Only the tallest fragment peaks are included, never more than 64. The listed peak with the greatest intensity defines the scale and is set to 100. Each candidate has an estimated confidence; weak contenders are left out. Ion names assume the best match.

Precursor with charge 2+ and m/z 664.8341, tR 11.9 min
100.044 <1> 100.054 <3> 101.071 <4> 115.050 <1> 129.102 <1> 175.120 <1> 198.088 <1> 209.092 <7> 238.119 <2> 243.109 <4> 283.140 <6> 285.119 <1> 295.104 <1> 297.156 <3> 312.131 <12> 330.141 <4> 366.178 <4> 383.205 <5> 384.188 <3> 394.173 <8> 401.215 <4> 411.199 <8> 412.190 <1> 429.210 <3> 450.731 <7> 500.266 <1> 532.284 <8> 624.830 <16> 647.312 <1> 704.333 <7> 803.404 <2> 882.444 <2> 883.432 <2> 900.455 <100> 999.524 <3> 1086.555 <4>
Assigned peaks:
175.120	y1
532.284	y6
647.312	y7
704.333	y8
803.404	y9
900.455	y10
450.731	y10++
999.524	y11
500.266	y11++
1086.555	y12
115.050	b2
243.109	b3
330.141	b4
429.210	b5
401.215	y4-NH3
882.444	y10-H2O
883.432	y10-NH3
312.131	b4-H2O
411.199	b5-H2O
101.071	Q immonium
Potential peptides:
1. GGQSVPVGDGGGSVR (very high, 99%)
Formula: C53H89N19O21; Monoisotopic mass: 1327.6480 Da; Bond coverage: 9 of 14; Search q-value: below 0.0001; Precursor neutral mass: 1327.654 Da; Stretches of unproven order: G10-V14

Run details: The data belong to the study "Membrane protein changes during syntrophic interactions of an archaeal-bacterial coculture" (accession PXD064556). Organisms in this study: Nitratidesulfovibrio vulgaris str. Hildenborough and Methanococcus maripaludis S2. The sample: treatment: monoculture; material: whole cells; medium: CCMA medium, anaerobic, 37 °C; time: stationary phase. Proteolytic enzyme: trypsin. Acquired on Orbitrap Exploris 480 with HCD.